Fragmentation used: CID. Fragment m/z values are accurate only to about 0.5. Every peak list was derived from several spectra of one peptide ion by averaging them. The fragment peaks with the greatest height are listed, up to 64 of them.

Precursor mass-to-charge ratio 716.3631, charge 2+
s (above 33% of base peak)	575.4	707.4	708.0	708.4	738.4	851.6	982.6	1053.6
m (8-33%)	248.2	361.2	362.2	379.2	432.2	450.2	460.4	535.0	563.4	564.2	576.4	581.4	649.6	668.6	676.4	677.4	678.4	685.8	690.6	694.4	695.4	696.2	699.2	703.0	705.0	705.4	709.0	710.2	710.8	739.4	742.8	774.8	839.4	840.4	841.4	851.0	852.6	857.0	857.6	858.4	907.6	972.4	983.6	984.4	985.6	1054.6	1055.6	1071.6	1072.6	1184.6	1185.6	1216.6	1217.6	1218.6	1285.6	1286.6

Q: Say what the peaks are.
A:
- y2, 248.2
- y4, 460.4
- y5, 575.4
- y6, 738.4
- y7, 851.6
- y8, 982.6
- y9, 1053.6
- y10, 1216.6
- b3, 379.2
- b4, 450.2
- b5, 581.4
- b6, 694.4
- b8, 972.4
- b9, 1071.6
- b10, 1184.6
- b11, 1285.6
- b4-H2O, 432.2
- b6-H2O, 676.4
- b6-NH3, 677.4
- b7-H2O, 839.4
- b7-NH3, 840.4
- b3-H2O or y3, 361.2
- prec-H2O 2+, 707.4
- y5 13C, 576.4
- b6-NH3 13C, 678.4
- b6 13C, 695.4
- y6 13C, 739.4
- b7-NH3 13C, 841.4
- y7 13C, 852.6
- y8 13C, 983.6
- y9 13C, 1054.6
- b10 13C, 1185.6
- y10 13C, 1217.6

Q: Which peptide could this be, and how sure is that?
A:
1. NTYAMLYDVITK 99%